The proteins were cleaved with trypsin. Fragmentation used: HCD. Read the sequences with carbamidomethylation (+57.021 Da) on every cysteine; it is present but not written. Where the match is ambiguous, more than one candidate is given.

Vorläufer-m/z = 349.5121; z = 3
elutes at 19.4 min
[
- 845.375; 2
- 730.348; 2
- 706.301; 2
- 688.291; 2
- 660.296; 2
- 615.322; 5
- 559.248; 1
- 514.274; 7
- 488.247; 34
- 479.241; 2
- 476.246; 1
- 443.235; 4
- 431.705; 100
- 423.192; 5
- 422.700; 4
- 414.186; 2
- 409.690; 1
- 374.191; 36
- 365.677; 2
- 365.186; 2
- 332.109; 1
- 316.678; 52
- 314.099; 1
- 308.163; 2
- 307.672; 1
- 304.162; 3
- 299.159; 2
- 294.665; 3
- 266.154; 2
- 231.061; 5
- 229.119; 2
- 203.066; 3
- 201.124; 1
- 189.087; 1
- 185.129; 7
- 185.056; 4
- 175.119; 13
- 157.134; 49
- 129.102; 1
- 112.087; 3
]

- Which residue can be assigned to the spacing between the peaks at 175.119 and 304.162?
  The distance between the peaks is 129.043, which fits the residue mass of glutamate (E), 129.043.

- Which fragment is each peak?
  y1: 175.119
y2: 304.162
y4^2+: 266.154
y5^2+: 316.678
y6^2+: 374.191
y7^2+: 431.705
y8^2+: 488.247
b2: 185.129
y3-NH3: 443.235
y4-NH3: 514.274
y5-NH3: 615.322
y5-H2O^2+: 307.672
y5-NH3^2+: 308.163
y6-NH3: 730.348
y6-H2O^2+: 365.186
y6-NH3^2+: 365.677
y7-NH3: 845.375
y7-H2O^2+: 422.700
y7-NH3^2+: 423.192
y8-H2O^2+: 479.241
a2: 157.134
internal LD-CO: 201.124
internal DD-CO: 203.066
internal LD: 229.119
internal DD: 231.061
internal DDT-H2O: 314.099
internal DDT: 332.109
imm(R-NH3): 112.087

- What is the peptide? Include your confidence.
  1. ALDDTARER, 0.99

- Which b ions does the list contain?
  b2.

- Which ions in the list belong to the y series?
  y1, y2, y4, y5, y6, y7 and y8.

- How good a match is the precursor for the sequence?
  The calculated m/z comes out at 349.5124, for an error of -0.7 ppm.

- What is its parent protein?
  Lamin-B1 (LMNB1, P20700), residues 92 to 100.